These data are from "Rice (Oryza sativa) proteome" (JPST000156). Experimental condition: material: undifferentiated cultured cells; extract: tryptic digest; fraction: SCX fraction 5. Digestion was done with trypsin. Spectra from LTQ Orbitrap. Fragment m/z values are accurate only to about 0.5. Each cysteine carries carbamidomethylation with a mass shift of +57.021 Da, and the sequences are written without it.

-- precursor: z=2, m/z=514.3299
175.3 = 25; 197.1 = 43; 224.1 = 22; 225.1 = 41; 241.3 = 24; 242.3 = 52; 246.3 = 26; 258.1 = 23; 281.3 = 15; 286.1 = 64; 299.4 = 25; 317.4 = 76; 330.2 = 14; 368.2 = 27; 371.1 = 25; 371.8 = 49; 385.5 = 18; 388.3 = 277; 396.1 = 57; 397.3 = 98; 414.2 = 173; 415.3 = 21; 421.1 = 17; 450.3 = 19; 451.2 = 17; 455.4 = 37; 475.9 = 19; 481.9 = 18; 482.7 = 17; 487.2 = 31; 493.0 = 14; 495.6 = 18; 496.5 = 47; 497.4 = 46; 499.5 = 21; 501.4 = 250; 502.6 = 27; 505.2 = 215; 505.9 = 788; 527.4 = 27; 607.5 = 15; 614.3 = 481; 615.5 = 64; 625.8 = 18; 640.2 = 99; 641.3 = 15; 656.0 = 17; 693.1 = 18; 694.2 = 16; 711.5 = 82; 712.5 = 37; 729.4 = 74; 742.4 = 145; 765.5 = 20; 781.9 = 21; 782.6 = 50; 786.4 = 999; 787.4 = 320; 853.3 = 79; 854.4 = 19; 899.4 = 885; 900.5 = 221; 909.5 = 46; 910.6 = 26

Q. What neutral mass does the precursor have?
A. Result 1026.645 Da; calc: (m/z − 1.00728) × 2.

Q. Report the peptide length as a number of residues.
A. It has 10 residues.

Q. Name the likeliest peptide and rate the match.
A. KLGDLLAAAR
Assignment confidence: almost certain, 99%

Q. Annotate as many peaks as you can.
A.
y1 175.3
b2-H2O 224.1
b2-NH3 225.1
b2 242.3
y2 246.3
y3 317.4
y4-NH3 371.1
y4 388.3
b4-H2O 396.1
b4-NH3 397.3
b4 414.2
b4 isotope 415.3
y5 501.4
y5 isotope 502.6
prec-H2O²⁺ 505.2
b5 527.4
y6 614.3
y6 isotope 615.5
b6 640.2
b6 isotope 641.3
b7 711.5
y7 729.4
b8 782.6
y8 786.4
y8 isotope 787.4
b9 853.3
b9 isotope 854.4
y9 899.4
y9 isotope 900.5

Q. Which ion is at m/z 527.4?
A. The signal at m/z 527.4 is annotated b5: the first 5 residues (KLGDL), charge 1+.

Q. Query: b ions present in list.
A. b2, b4, b5, b6, b7, b8 and b9.

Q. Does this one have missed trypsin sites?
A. Cleavage did not occur after K1; the total is 1.

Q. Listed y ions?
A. y1, y2, y3, y4, y5, y6, y7, y8 and y9.